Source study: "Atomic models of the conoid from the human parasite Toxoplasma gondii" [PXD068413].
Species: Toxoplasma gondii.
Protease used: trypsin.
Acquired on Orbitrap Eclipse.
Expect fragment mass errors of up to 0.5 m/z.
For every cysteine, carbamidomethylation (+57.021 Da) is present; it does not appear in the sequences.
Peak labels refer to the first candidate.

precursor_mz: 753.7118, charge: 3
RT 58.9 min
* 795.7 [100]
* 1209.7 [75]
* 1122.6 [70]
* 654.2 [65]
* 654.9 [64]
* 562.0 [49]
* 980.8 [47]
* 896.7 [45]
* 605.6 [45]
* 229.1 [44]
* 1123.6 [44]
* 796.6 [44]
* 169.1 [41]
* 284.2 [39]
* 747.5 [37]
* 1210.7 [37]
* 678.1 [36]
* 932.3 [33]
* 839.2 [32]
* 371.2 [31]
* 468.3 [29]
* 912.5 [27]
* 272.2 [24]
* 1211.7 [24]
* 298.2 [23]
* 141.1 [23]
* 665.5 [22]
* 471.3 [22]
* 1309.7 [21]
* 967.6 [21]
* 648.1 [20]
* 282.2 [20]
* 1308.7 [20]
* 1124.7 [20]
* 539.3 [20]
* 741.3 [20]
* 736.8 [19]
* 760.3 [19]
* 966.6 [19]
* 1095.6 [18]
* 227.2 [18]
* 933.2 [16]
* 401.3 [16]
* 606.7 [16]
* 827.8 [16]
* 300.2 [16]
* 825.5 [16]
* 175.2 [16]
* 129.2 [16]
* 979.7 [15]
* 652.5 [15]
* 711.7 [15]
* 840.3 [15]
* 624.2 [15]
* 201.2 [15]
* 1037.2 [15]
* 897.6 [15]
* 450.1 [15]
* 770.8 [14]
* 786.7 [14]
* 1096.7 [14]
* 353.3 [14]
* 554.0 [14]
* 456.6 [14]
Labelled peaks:
175.2: y1
201.2: a2
229.1: b2
272.2: y2
282.2: b3-H2O
300.2: b3
468.3: b5
471.3: y4
562.0: y10^2+
605.6: y11^2+
652.5: b7-H2O
654.2: y19^3+
654.9: y12^2+
665.5: y6 or b14-H2O^2+
678.1: y20^3+
711.7: y13^2+
786.7: y15-H2O^2+
795.7: y15^2+
825.5: y7
839.2: y16^2+
896.7: y17^2+
912.5: y8
932.3: y18^2+
980.8: y19^2+
1122.6: y10
1123.6: y10 isotope
1209.7: y11
1210.7: y11 isotope
1308.7: y12
Putative peptide: LDAPADSPALVSPLSCGHAQPR, probability 99%
PTMs: only the fixed ones
Share of listed intensity explained: 60%
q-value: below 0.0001